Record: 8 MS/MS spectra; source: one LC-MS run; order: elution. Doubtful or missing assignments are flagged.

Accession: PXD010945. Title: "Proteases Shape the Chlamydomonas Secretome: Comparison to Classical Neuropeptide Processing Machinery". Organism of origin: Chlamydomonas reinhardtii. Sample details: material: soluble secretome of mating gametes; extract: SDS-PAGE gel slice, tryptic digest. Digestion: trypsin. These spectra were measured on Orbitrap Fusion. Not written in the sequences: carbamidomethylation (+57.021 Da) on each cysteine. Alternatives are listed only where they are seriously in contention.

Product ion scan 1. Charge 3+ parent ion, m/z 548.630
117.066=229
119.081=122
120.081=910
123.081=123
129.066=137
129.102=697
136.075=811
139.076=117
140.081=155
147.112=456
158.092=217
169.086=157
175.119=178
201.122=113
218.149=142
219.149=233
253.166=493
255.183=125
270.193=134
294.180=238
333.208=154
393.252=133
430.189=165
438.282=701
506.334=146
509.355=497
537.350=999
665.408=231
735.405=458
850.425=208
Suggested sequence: IRPAVQEDGGDIVFK (near certain, 99%)
Explained intensity: 70%
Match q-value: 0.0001
Peaks accounted for:
120.081	F immonium
129.102	y1-H2O
147.112	y1
175.119	b3-H2O 2+
253.166	b2-NH3
270.193	b2
294.180	y2
333.208	b6 2+
393.252	y3
438.282	b4
506.334	y4
509.355	a5
537.350	b5
665.408	b6
735.405	y7
850.425	y8

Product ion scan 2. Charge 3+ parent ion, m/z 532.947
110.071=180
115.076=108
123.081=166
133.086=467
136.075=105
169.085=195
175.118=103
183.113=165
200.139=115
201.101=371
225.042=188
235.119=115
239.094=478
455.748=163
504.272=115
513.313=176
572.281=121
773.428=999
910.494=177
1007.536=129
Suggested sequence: QVTNFPHPYPQLR (very likely, 90%)
Explained intensity: 54%
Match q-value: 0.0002
Peaks accounted for:
110.071	H immonium
136.075	Y immonium
175.118	y1
200.139	a2
235.119	int. PH
455.748	y7 2+
504.272	y8 2+
513.313	y4
572.281	b5-H2O
773.428	y6
910.494	y7
1007.536	y8

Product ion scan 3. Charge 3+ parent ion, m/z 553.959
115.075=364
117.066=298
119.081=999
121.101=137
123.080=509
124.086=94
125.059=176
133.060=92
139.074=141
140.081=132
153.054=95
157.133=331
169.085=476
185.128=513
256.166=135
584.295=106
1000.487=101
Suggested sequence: ALALAGVYM(+15.99)AVGQHSR (toss-up, 60%)
Peaks accounted for:
157.133	a2
185.128	b2
256.166	b3
584.295	y5

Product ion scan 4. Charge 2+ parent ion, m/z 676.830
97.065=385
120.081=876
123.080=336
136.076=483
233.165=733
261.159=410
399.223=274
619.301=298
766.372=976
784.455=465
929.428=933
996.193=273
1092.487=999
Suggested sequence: LFYYFVESER (very likely, 90%)
Explained intensity: 77%
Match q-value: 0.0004
Peaks accounted for:
120.081	F immonium
136.076	Y immonium
233.165	a2
261.159	b2
619.301	y5
766.372	y6
929.428	y7
1092.487	y8

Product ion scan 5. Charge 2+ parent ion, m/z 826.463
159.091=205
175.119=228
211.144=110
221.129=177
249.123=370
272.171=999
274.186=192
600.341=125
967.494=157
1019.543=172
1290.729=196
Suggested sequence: TFLPLLGVTSVHDPR (very likely, 90%)
Explained intensity: 70%
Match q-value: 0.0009
Peaks accounted for:
175.119	y1
211.144	int. LP
221.129	a2
249.123	b2
272.171	y2
967.494	y9

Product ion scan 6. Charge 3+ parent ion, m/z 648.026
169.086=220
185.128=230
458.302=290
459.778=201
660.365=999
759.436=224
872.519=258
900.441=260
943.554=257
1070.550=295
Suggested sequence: ALASAGDKDAVALVSDVLAR (very likely, 90%)
Explained intensity: 87%
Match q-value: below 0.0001
Peaks accounted for:
185.128	b2
458.302	y4
660.365	y6
759.436	y7
872.519	y8
900.441	b10
943.554	y9
1070.550	b12

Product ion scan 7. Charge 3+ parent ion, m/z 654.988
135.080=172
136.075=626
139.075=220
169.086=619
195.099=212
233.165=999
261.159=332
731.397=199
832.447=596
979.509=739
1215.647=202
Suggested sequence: FLFDSNPYFTNEVLEK (very likely, 90%)
Explained intensity: 71%
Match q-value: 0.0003
Peaks accounted for:
136.075	Y immonium
233.165	a2
261.159	b2
731.397	y6
832.447	y7
979.509	y8

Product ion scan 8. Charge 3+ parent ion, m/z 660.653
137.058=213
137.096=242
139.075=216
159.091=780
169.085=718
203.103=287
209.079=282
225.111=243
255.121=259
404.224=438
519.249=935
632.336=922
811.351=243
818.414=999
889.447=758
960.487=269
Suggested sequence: TESGAVDAAAFAAWLDAASR (very likely, 90%)
Explained intensity: 69%
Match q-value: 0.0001
Peaks accounted for:
159.091	W immonium
203.103	a2
404.224	y4
519.249	y5
632.336	y6
818.414	y7
889.447	y8
960.487	y9